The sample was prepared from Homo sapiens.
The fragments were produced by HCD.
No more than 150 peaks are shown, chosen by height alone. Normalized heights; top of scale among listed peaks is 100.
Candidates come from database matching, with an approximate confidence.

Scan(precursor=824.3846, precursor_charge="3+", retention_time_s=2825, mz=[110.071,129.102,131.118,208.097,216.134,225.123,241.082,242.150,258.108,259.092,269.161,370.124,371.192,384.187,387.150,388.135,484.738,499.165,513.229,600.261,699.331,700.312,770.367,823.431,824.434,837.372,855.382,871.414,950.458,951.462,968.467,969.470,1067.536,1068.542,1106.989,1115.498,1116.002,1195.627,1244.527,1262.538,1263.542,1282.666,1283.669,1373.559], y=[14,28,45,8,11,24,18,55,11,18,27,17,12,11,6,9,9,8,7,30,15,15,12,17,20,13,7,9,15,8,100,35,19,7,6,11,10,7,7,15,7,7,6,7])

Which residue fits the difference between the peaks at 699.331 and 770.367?
Subtraction gives 71.036, which matches the residue mass of alanine (A) (71.037).

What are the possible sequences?
LQEEEEESNTSKVPTAVSEDHL
Confidence: almost certain, 99%

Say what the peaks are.
968.47: y9
242.15: b2
969.47: y9 isotope
600.26: y5
269.16: y2
225.12: b2-NH3
1067.54: y10
241.08: internal-EE-H2O
259.09: internal-EE
370.12: internal-EEE-H2O
950.46: y9-H2O
699.33: y6
110.07: imm(H)
371.19: b3
770.37: y7
384.19: y3
216.13: internal-SK
258.11: internal-QE
1115.50: y20++
1116.00: y20++ isotope
484.74: y9++
388.14: internal-EEE
871.41: y8
951.46: y9-H2O isotope
1282.67: y12
1195.63: y11
513.23: y4
1068.54: y10 isotope
1106.99: y20-NH3++
1283.67: y12 isotope
387.15: internal-QEE

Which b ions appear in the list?
b2 and b3.

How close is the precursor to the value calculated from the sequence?
The calculated m/z is 824.3855, so the error is -1.1 ppm.

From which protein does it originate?
Choline/ethanolamine transporter FLVCR2 (FLVCR2, Q9UPI3), residues 505 to 526.